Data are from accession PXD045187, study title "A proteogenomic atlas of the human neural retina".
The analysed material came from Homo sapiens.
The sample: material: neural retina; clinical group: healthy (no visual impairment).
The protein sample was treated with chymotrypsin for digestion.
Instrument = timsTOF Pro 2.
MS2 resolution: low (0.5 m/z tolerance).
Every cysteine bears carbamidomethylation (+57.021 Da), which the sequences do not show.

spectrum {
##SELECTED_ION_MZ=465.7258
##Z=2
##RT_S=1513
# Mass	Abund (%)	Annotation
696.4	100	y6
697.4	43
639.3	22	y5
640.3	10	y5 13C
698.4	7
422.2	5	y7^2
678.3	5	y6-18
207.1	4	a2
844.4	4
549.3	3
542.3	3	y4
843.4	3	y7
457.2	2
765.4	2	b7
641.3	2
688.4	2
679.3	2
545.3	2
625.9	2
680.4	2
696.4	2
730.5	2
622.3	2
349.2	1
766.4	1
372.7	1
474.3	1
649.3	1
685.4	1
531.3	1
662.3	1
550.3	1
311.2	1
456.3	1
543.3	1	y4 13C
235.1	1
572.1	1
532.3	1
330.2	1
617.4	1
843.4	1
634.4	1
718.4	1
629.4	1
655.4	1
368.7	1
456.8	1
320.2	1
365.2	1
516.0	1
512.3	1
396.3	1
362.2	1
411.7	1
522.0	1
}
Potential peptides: {"SFGPRYGF": 0.99}
Chemical formula: C45H59N11O11
Mass error: -2.7 ppm
Intensity explained: 58%
Bond coverage: 5 of 7
Protein match: Phosducin (PDC, P20941)
Taxon: Homo sapiens
Neutral mass: 929.437 Da